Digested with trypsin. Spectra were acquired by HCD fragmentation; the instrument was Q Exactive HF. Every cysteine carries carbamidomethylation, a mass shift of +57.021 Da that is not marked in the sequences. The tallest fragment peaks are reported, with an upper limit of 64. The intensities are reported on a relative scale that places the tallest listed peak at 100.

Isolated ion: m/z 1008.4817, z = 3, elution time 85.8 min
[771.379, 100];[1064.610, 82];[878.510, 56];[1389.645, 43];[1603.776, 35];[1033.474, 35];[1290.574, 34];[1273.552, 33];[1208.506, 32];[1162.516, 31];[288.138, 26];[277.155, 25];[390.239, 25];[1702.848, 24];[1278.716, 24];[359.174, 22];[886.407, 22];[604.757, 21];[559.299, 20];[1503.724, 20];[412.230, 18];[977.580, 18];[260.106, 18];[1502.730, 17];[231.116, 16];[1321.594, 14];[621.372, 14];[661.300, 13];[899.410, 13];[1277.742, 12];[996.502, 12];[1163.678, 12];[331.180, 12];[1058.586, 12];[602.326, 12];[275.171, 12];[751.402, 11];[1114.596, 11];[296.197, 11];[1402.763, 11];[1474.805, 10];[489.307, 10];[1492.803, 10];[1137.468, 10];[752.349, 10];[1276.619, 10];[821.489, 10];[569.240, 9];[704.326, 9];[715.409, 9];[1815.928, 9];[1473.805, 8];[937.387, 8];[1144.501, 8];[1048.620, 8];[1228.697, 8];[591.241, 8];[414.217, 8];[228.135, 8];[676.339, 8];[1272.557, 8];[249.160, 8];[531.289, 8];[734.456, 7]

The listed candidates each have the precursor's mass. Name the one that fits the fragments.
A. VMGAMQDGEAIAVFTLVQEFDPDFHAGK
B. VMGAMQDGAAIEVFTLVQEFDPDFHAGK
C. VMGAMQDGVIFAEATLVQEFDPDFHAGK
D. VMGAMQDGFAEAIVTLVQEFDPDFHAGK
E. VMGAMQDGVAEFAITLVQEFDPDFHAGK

D

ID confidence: confident
Assigned peaks: 228.135 int(VQ); 231.116 b2; 260.106 int(MQ); 275.171 y3; 288.138 b3; 331.180 a4; 359.174 b4; 412.230 y4; 559.299 y5; 771.379 y7; 886.407 y8; 937.387 b9; 1033.474 y9; 1137.468 b11; 1144.501 y10-H2O; 1162.516 y10; 1208.506 b12; 1272.557 y11-H2O; 1273.552 y11-NH3; 1290.574 y11; 1321.594 b13; 1389.645 y12; 1502.730 y13; 1503.724 y13 M+1; 1603.776 y14; 1702.848 y15; 1815.928 y16
Likely co-fragmented peptide: YLLVFDPLDGSSNIDVNVSVGSIFSVLR (3+), giving 277.155 b2; 390.239 b3; 489.307 b4; 621.372 y5; 734.456 y6; 751.402 b6; 821.489 y7; 878.510 y8; 977.580 y9; 1064.610 y10; 1163.678 y11